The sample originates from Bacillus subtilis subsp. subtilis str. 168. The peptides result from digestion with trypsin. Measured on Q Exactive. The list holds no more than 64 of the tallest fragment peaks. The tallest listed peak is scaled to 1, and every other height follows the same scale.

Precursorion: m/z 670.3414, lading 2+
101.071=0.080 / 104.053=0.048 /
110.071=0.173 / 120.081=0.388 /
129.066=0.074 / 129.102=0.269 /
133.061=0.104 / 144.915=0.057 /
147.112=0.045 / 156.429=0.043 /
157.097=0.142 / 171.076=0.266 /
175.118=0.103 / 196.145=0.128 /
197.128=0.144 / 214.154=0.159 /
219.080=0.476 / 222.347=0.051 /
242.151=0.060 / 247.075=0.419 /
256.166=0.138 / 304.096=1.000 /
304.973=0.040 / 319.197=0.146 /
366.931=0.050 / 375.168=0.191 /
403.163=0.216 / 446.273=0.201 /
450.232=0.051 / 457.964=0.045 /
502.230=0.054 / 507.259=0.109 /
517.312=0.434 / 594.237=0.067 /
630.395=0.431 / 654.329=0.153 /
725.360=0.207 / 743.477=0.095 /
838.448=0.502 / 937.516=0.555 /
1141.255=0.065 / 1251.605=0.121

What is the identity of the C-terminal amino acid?
Lysine, K.

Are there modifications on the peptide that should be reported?
No reportable modification.

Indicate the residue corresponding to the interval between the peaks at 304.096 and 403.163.
For a gap of 99.067, the match is valine (V), with residue mass 99.068.

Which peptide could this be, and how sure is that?
DMGVVLAFGMTAK (99%)

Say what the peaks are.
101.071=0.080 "unknown" / 104.053=0.048 "immonium M" /
110.071=0.173 "unknown" / 120.081=0.388 "immonium F" /
129.066=0.074 "unknown" / 129.102=0.269 "y1-H2O" /
133.061=0.104 "unknown" / 144.915=0.057 "unknown" /
147.112=0.045 "y1" / 156.429=0.043 "unknown" /
157.097=0.142 "internal GV" / 171.076=0.266 "unknown" /
175.118=0.103 "unknown" / 196.145=0.128 "unknown" /
197.128=0.144 "unknown" / 214.154=0.159 "unknown" /
219.080=0.476 "a2" / 222.347=0.051 "unknown" /
242.151=0.060 "unknown" / 247.075=0.419 "b2" /
256.166=0.138 "internal GVV" / 304.096=1.000 "b3" /
304.973=0.040 "unknown" / 319.197=0.146 "y3" /
366.931=0.050 "unknown" / 375.168=0.191 "a4" /
403.163=0.216 "b4" / 446.273=0.201 "unknown" /
450.232=0.051 "y4" / 457.964=0.045 "unknown" /
502.230=0.054 "b5" / 507.259=0.109 "y5" /
517.312=0.434 "unknown" / 594.237=0.067 "unknown" /
630.395=0.431 "unknown" / 654.329=0.153 "y6" /
725.360=0.207 "y7" / 743.477=0.095 "unknown" /
838.448=0.502 "y8" / 937.516=0.555 "y9" /
1141.255=0.065 "unknown" / 1251.605=0.121 "unknown"

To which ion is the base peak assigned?
The peak at m/z 304.096 belongs to b3, i.e. the first 3 residues (DMG), charge 1+.

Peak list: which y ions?
y1, y3, y4, y5, y6, y7, y8 and y9.